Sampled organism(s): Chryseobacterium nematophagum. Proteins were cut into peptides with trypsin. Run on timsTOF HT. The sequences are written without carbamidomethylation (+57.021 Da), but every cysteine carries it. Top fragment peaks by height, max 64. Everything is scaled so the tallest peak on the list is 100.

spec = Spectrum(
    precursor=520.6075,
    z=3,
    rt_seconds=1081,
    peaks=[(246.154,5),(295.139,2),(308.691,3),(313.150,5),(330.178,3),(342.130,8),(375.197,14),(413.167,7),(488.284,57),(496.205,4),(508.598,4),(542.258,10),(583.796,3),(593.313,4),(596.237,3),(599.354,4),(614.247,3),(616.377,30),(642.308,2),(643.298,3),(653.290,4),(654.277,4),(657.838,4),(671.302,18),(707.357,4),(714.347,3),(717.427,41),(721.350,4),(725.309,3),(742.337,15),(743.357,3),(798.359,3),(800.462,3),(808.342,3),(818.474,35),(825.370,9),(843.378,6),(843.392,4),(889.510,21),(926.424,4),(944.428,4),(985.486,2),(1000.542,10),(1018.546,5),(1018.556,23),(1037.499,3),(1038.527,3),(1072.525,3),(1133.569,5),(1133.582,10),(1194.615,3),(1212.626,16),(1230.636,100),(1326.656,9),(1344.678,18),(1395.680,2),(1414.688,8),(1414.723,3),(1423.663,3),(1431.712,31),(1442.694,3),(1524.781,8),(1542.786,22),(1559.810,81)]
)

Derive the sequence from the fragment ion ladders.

The neutral mass is 1558.801 Da for the 3+ precursor at m/z 520.6075.

y series, C-terminal residue first, counted from water plus a proton (19.018):
y2 246.154: +227.136 = a gap consistent with A + R, or L/I + N, or Q + V
y3 375.197: +129.043 = E
y4 488.284: +113.087 = L/I
y5 616.377: +128.093 = K
y6 717.427: +101.050 = T
y7 818.474: +101.047 = T
y8 889.510: +71.036 = A
y9 1018.556: +129.046 = E
y10 1133.582: +115.026 = D
y11 1230.636: +97.054 = P
y12 1344.678: +114.042 = N
y13 1431.712: +87.034 = S
From the final y ion to the whole peptide (MH+): 128.10 = K

b ions: N-terminus first, starting mass one proton (1.007):
b 330.178: +329.171 = a gap that this step does not resolve
b 542.258: +212.080 = a gap consistent with D + P
b 671.302: +129.044 = E
b 742.337: +71.035 = A
b 843.378: +101.041 = T
b 944.428: +101.050 = T
b 1072.525: +128.097 = K

Sequence with mass gaps: KSNPDEATTKLE(227.136 Da). Read L as L or I.

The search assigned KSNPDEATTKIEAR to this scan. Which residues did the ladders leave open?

- AR: calculated 227.138, observed 227.136
Total: 1558.795 Da calculated, 1558.801 Da from the precursor.

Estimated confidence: 0.99
Annotation: 246.154: y2, 375.197: y3, 488.284: y4, 616.377: y5, 308.691: y5++, 717.427: y6, 818.474: y7, 889.510: y8, 1018.556: y9, 1133.582: y10, 1230.636: y11, 1344.678: y12, 1431.712: y13, 330.178: b3, 542.258: b5, 671.302: b6, 742.337: b7, 843.378: b8, 944.428: b9, 1072.525: b10, 593.313: b11++, 657.838: b12++, 599.354: y5-NH3, 800.462: y7-H2O, 1000.542: y9-H2O, 1212.626: y11-H2O, 1326.656: y12-H2O, 1414.688: y13-NH3, 707.357: y13-H2O++, 313.150: b3-NH3, 653.290: b6-H2O, 654.277: b6-NH3, 725.309: b7-NH3, 825.370: b8-H2O, 926.424: b9-H2O, 714.347: a7, 1559.810: parent, 342.130: int. PDE, 413.167: int. PDEA